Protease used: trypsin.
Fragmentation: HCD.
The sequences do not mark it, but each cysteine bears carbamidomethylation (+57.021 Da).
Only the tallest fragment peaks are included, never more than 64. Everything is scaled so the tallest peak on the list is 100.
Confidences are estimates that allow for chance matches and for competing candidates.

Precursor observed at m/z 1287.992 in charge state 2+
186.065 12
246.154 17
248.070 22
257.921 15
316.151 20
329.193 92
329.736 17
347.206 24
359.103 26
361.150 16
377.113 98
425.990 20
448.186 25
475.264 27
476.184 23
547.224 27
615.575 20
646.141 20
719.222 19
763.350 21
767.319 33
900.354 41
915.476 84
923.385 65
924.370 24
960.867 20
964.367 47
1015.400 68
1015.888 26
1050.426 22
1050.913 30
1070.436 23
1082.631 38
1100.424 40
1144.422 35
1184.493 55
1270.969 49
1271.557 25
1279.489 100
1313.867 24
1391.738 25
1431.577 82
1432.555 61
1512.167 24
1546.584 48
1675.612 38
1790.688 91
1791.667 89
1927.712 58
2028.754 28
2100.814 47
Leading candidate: CSEVATHDEDSCNFCCQQTAR - firm, 99%
Modified residues: only the fixed ones; Theoretical neutral mass: 2573.9628 Da; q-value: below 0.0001; Observed mass: 2573.969 Da
Labelled peaks:
  246.154 y_2
  248.070 b_2
  316.151 int SEV
  329.193 y_3-H2O
  347.206 y_3
  359.103 b_3-H2O
  377.113 b_3
  448.186 a_4
  475.264 y_4
  476.184 b_4
  547.224 b_5
  763.350 y_6
  767.319 b_7-H2O
  900.354 b_8
  923.385 y_7
  964.367 y_15^2
  1070.436 y_8
  1144.422 b_10
  1184.493 y_9
  1279.489 p-NH3^2
  1431.577 y_11
  1546.584 y_12
  1675.612 y_13
  1790.688 y_14
  1927.712 y_15
  2028.754 y_16